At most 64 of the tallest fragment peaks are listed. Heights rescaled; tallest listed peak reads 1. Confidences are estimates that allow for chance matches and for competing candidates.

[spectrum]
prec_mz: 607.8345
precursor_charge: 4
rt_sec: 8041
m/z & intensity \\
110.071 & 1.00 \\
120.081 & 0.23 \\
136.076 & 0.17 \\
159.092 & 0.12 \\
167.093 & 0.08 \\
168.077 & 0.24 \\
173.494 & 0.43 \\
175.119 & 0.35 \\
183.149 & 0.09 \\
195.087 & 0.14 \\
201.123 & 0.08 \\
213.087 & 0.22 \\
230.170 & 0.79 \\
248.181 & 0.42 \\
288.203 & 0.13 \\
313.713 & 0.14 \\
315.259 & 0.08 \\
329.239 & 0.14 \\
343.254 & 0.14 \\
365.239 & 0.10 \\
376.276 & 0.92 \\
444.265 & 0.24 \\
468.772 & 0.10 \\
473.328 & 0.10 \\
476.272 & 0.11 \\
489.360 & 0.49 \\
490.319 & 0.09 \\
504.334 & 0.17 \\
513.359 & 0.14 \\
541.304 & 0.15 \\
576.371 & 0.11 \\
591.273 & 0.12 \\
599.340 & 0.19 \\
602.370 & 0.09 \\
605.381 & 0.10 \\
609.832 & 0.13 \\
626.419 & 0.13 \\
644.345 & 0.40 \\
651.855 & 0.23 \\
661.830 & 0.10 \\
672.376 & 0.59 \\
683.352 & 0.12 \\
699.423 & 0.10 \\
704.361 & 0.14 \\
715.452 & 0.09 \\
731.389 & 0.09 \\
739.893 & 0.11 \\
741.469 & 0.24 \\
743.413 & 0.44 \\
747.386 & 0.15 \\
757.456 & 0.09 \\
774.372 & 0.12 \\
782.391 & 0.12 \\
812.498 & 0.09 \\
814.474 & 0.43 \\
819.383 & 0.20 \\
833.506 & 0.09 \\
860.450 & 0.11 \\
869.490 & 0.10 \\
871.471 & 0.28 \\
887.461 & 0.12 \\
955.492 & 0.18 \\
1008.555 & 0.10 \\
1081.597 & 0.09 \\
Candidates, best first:
* [+229.1629]-VDIDAPDVGVHGPDWHLK[+229.1629]: 90%
Chemical formula: C105[13C]8H172N26[15N]2O31
Theoretical neutral mass: 2427.2952 Da
Error: +5.6 ppm
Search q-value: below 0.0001
Labelled peaks:
110.07  Imm-H
159.09  Imm-W
230.17  cleaved tag
313.71  y3²⁺
329.24  b1
376.28  y1
444.27  b2
489.36  y2
541.30  y7²⁺
609.83  y8²⁺
626.42  y3
672.38  b4
743.41  b5
812.50  y4
955.49  b7
1081.60  y7

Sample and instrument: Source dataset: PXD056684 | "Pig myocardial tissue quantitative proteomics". Sample species: Sus scrofa domesticus. Experimental condition: strain: Large White; material: myocardial tissue. Proteins were subjected to digestion with trypsin. Fragmentation: HCD; instrument: Orbitrap Fusion.